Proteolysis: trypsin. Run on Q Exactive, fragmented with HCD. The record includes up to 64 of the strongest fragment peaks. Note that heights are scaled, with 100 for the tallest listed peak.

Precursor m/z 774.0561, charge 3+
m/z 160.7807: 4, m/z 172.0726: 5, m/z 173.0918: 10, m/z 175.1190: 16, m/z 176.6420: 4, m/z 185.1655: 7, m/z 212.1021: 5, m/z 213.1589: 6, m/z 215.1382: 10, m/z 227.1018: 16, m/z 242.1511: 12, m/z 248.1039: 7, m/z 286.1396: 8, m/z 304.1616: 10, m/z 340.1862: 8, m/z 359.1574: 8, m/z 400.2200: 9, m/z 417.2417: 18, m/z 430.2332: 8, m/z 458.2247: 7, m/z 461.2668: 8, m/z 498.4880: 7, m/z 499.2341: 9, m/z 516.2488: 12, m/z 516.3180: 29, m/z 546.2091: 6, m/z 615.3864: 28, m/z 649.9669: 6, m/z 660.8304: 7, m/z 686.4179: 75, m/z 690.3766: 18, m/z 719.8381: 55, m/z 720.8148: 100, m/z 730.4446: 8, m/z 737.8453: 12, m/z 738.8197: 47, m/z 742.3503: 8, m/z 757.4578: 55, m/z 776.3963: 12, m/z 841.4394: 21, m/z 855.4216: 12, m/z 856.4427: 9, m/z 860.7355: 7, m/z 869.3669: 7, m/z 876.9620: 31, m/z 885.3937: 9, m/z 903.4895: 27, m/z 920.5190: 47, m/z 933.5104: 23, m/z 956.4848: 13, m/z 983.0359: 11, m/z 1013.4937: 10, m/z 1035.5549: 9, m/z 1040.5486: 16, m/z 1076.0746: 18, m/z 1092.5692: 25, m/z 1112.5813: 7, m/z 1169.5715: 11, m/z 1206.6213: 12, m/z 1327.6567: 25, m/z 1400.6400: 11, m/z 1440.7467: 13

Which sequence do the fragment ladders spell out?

With a charge of 3+, the precursor at m/z 774.0561 amounts to 2319.146 Da as a neutral molecule.

The y ions, taken from the C-terminus, build up from water plus a proton (19.018):
y1 175.1190: +156.1012 = R
y2 304.1616: +129.0426 = E
y3 417.2417: +113.0801 = L/I
y4 516.3180: +99.0763 = V
y5 615.3864: +99.0684 = V
y6 686.4179: +71.0315 = A
y7 757.4578: +71.0399 = A
y8 920.5190: +163.0612 = Y
y9 1035.5549: +115.0359 = D
y10 1092.5692: +57.0143 = G
y11 1206.6213: +114.0521 = N
Gap between the last y ion and the whole peptide (MH+): 1113.53 = unidentified residues

b series, reading in from the N-terminus, initial value a proton (1.007):
b 516.2488: +515.2415 = unidentified residues
b 742.3503: +226.1015 = a gap that could be E + P
b 855.4216: +113.0713 = L/I
b 956.4848: +101.0632 = T
b 1013.4937: +57.0089 = G
b 1400.6400: +387.1463 = unidentified residues

Joining the ladders at b 1013.4937 and y 1206.6213: 101.05 = T

What the steps support is [515.2415 Da][226.1015 Da]LTGTNGDYAAVVLER; they leave the rest open. Any L could be I.

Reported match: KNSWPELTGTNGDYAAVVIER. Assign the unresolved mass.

515.2415 Da is KNSW, whose residues add up to 515.249.
226.1015 Da is PE, whose residues add up to 226.095.
Total: 2319.150 Da calculated, 2319.146 Da from the precursor.

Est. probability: 99%
Peak identities:
172.0726 → internal NG
175.1190 → y1
185.1655 → internal VI-CO
213.1589 → internal VI
215.1382 → internal LT
227.1018 → internal PE
242.1511 → internal AAV
304.1616 → y2
340.1862 → internal PEL
400.2200 → y3-NH3
417.2417 → y3
499.2341 → b4-NH3
516.2488 → b4
516.3180 → y4
615.3864 → y5
686.4179 → y6
742.3503 → b6
757.4578 → y7
855.4216 → b7
903.4895 → y8-NH3
920.5190 → y8
956.4848 → b8
1013.4937 → b9
1035.5549 → y9
1092.5692 → y10
1206.6213 → y11
1400.6400 → b13